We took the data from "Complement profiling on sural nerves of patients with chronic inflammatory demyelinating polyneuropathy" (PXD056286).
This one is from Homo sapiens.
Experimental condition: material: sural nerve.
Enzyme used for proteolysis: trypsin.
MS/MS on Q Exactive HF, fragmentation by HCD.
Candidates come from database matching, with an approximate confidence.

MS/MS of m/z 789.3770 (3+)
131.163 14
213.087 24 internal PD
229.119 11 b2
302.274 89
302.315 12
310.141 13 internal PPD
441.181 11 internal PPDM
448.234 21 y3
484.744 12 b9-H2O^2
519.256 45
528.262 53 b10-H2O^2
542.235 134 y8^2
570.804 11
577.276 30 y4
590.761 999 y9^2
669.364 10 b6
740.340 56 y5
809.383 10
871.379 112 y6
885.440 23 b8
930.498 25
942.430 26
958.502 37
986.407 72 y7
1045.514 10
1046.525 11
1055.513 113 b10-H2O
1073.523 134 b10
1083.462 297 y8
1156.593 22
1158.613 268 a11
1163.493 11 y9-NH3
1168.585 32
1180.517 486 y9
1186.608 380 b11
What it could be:
1. LDGNRISETSLPPDMYEC[+57.0215]LR	99%
Modifications: carbamidomethylation on C18
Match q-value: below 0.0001
Measured neutral mass: 2365.109 Da